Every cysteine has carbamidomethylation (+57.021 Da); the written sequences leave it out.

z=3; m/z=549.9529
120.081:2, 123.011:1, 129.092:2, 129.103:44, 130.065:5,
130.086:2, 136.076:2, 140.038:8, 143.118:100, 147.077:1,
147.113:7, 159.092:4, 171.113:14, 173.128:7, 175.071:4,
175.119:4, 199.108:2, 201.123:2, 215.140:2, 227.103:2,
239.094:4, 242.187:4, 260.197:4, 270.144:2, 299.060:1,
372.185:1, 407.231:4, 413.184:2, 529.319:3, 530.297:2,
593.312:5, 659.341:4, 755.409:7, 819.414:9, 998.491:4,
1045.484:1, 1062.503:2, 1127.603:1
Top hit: GISSLKNEPEWM[Oxidation]LK (99%)
Share of listed intensity explained: 84%; Bond coverage: 7 of 13; Residues the ladder does not order: G1-I2, S3-K6, N7-E8, P9-E10
Labelled peaks:
129.103 y(1)-H2O
130.086 y(1)-NH3
143.118 a(2)
147.077 internal-SS-CO
147.113 y(1)
159.092 imm W
171.113 b(2)
173.128 internal-IS-CO
175.071 internal-SS
199.108 internal-EP-CO
201.123 internal-IS
227.103 internal-EP
242.187 y(2)-H2O
260.197 y(2)
372.185 internal-KNE
407.231 y(3)
413.184 internal-PEW
593.312 y(4)
755.409 y(6)-CH4SO
819.414 y(6)
998.491 y(8)-CH4SO
1062.503 y(8)

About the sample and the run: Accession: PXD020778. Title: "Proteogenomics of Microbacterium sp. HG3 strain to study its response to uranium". Biological source: Microbacterium sp. Digestion of the proteins employed trypsin. Acquired on Q Exactive HF.